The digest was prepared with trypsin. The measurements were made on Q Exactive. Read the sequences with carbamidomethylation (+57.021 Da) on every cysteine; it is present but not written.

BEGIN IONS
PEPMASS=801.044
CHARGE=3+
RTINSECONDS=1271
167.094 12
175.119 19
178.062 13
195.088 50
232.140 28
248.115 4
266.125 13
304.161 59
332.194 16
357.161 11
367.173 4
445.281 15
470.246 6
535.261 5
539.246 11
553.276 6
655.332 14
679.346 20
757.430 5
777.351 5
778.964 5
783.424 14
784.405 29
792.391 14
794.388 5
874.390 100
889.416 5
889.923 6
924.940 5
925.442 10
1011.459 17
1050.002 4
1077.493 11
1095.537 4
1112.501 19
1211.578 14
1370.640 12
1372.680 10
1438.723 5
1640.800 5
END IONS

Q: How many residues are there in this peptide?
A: Residues: 23.

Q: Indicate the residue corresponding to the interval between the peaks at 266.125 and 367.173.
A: The spacing of 101.048 matches threonine (T), whose residue mass is 101.048.

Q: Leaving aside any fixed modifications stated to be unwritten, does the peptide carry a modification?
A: None to report.

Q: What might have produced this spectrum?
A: {"GHATSVAHSDGGIVTHPTEQDER": "99%"}

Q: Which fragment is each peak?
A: 167.09 -> a2, 175.12 -> y1, 195.09 -> b2, 248.12 -> b3-H2O, 266.13 -> b3, 304.16 -> y2, 367.17 -> b4, 535.26 -> b6-H2O, 539.25 -> b12^2, 553.28 -> b6, 777.35 -> y6, 874.39 -> y7, 889.42 -> y16^2, 889.92 -> y16^2 M+1, 924.94 -> y17^2, 925.44 -> y17^2 M+1, 1011.46 -> y8, 1112.50 -> y9, 1211.58 -> y10, 1372.68 -> b15-H2O

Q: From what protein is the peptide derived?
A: Peptidase C14 caspase domain-containing protein (DPMN_178169, A0A9D4IIF4), residues 215 to 237.